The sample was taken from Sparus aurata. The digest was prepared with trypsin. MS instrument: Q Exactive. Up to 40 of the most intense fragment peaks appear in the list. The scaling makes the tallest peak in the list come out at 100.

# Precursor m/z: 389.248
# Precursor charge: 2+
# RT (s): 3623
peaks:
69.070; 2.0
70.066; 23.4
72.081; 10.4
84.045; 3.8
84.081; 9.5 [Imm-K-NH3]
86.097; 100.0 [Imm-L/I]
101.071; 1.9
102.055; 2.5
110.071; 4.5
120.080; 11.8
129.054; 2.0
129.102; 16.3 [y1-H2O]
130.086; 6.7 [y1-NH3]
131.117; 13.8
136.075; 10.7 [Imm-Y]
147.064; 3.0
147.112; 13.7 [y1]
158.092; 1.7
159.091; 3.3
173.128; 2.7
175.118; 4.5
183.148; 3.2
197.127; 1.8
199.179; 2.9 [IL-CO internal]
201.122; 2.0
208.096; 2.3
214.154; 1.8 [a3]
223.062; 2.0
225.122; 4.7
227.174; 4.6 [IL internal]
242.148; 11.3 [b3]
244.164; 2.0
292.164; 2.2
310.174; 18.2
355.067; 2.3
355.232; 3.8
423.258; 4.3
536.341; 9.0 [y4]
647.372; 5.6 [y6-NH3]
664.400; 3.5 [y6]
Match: LAGYILK [0.50]; or AVLALYK [0.05]
Different peptides fit this precursor.
Neutral mass: 776.481 Da